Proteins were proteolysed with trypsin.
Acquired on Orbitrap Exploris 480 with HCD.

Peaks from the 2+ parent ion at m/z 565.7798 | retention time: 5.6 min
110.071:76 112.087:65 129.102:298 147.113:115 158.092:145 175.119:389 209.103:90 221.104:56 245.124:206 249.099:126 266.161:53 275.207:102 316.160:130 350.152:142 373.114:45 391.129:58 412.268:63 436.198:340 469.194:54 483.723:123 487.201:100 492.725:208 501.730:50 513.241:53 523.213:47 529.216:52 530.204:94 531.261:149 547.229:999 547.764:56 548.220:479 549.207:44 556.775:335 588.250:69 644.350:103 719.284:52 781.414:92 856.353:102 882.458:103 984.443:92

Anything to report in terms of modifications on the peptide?
Yes (cyclisation to pyroglutamate on the N-terminus).

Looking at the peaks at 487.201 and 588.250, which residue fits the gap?
Taking the difference yields 101.049, in agreement with threonine (T), residue mass 101.048.

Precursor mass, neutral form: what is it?
The expression (m/z − 1.00728) × 2 evaluates to 1129.545 Da.

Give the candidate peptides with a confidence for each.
{"(pyro)-QHTHTMHKK": "near certain, 99%"}

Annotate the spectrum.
{"imm(H)": 110.071, "y1-H2O": 129.102, "y1": 147.113, "a2": 221.104, "b2": 249.099, "y2": 275.207, "b3": 350.152, "y3": 412.268, "b4-H2O": 469.194, "b8-H2O++": 483.723, "b4": 487.201, "b8++": 492.725, "p-H2O++": 556.775, "b5": 588.250, "y5": 644.350, "b6": 719.284, "y6": 781.414, "b7": 856.353, "y7": 882.458, "b8": 984.443}

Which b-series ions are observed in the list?
b2, b3, b4, b5, b6, b7 and b8.

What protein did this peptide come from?
Fucosyltransferase C-terminal domain-containing protein (Amuc_0762, B2UQ63), residues 150 to 158.